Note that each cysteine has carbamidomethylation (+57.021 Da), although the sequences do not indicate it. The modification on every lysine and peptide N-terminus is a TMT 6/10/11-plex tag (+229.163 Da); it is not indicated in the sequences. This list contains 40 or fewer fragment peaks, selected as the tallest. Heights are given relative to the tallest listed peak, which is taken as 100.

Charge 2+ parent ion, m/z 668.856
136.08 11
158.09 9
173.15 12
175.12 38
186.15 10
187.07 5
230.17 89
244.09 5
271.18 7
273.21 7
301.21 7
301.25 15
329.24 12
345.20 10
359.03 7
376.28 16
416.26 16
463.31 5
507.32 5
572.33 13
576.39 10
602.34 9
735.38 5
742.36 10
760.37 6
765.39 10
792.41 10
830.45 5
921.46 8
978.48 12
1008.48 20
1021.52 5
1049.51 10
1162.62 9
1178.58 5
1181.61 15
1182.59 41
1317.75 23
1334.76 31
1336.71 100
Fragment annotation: 175.12 -> y1 +R | 416.26 -> y4 +GAL | 602.34 -> y6 +GE | 765.39 -> y7 +Y | 1008.48 -> y10 +GGE | 329.24 -> b1 +V | 572.33 -> b4 +GGE | 735.38 -> b5 +Y | 792.41 -> b6 +G | 921.46 -> b7 +E | 978.48 -> b8 +G | 1049.51 -> b9 +A | 158.09 -> y1-NH3 | 271.18 -> y2-NH3 | 301.25 -> a1 | 1021.52 -> a9 | 1336.71 -> parent | 244.09 -> int GGE | 136.08 -> immonium Y | 230.17 -> intact tag
Rank 1: VGGEYGEGALR
Confidence: very strong
Modified residues: only the fixed ones
Elemental formula: C55[13C]4H94N15[15N]O19
Monoisotopic mass: 1335.6986 Da
Cleavages seen: 8 of 10
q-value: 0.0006
Protein match: Ysc84 actin-binding domain-containing protein (H16_A0495, Q0KEC6)
Protein positions: 84-94
Precursor neutral mass: 1335.697 Da
Specificity: one end was not made by the enzyme
Order taken from the database: G2-E4

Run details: This one is from Cupriavidus necator H16. Recorded for this sample: strain: H16; material: cells. The protease used was trypsin. For these measurements the instrument was Q Exactive. Note that fragments of known charge are reported as if singly charged.